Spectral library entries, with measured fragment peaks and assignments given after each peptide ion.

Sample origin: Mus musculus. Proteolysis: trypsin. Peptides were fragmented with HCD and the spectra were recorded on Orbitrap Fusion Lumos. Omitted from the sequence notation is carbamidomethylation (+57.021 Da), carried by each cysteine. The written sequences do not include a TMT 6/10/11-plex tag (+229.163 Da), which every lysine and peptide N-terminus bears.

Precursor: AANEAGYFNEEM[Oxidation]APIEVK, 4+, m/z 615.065
  120.0805(33) immonium F
  136.0754(65) immonium Y
  178.1987(8)
  178.2053(11)
  183.1125(4)
  183.1488(23) internal PI-CO
  191.0845(3)
  193.0968(6)
  211.1437(8) internal PI
  216.0977(3) internal NE-CO
  223.1549(4)
  226.0817(4) internal NE-H2O
  230.1698(16) whole tag
  244.0923(8) internal NE
  251.1503(5)
  259.0743(6) internal EM[Oxidation]-H2O
  262.1183(9) internal FN
  277.0854(5) internal EM[Oxidation]
  283.1438(4)
  299.6552(4)
  301.2071(14) b1
  308.1680(3)
  340.1866(8) internal PIE
  343.6870(3)
  351.7447(6)
  372.2441(13) b2
  373.1352(6) internal NEE
  376.2755(64) y1
  388.1171(11) internal EEM[Oxidation]-H2O
  391.1612(4) internal FNE
  406.1277(5) internal EEM[Oxidation]
  407.7648(4) y5^2+
  458.2923(4) a3
  475.3438(51) y2
  484.1487(3)
  486.2871(39) b3
  520.1705(3) internal NEEM[Oxidation]
  586.3757(12) y3-H2O
  587.3348(21)
  604.3865(63) y3
  610.0626(3)
  648.8052(7)
  658.3723(5) a5
  659.3133(4)
  686.3668(31) b5
  715.3911(4) a6
  717.4708(19) y4
  725.3772(5) b6-H2O
  726.3654(3) b6-NH3
  743.3881(100) b6
  774.3398(5)
  796.5145(3) y5-H2O
  814.5228(64) y5
  819.7485(3) p^3+
  875.3900(4)
  878.4565(19) a7
  878.8732(3)
  885.5598(13) y6
  888.4406(3) b7-H2O
  906.4510(44) b7
  968.5961(4) y7-CH4SO
  1053.5198(8) b8
  1097.6443(3) y8-CH4SO
  1167.5618(4) b9
Confidence: 0.99

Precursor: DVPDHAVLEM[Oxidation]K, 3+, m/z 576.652
  120.0808(3)
  175.1189(2)
  178.2012(3)
  209.1034(2) internal HA
  221.1285(3)
  230.1702(11) whole tag
  233.1318(2)
  236.0665(2)
  273.2125(2)
  301.2437(2)
  306.1450(2)
  339.2029(2)
  345.1974(7) b1
  350.1463(2) internal PDH
  358.2295(2)
  374.2034(5)
  375.2113(1)
  376.2761(12) y1
  383.2086(27)
  388.2009(9) b5-H2O^2+
  397.2061(80) b5^2+
  416.2708(4) a2
  418.7273(6)
  423.7195(3) b6-H2O^2+
  432.7247(35) b6^2+
  444.2659(14) b2
  459.2768(7)
  459.3134(16) y2-CH4SO
  463.3080(4)
  468.2616(4)
  473.2833(1)
  482.2589(7) b7^2+
  502.3190(2)
  523.3115(5) y2
  541.3188(1) b3
  558.3448(3)
  562.3762(4)
  570.3448(4)
  572.3610(6)
  584.3613(2)
  586.3677(2)
  588.3558(24) y3-CH4SO
  652.3541(8) y3
  655.3429(2)
  656.3456(100) b4
  683.4205(11)
  700.4204(4)
  701.4393(34) y4-CH4SO
  734.9207(3)
  765.4377(7) y4
  769.4413(2)
  776.4722(2)
  787.4506(2)
  793.4047(6) b5
  800.5081(19) y5-CH4SO
  811.4771(2)
  812.4821(2)
  864.4409(2) b6
  864.5060(3) y5
  871.5451(8) y6-CH4SO
  904.5306(2)
  916.4918(2)
  935.5416(2) y6
  1028.5553(2)
Confidence: 0.99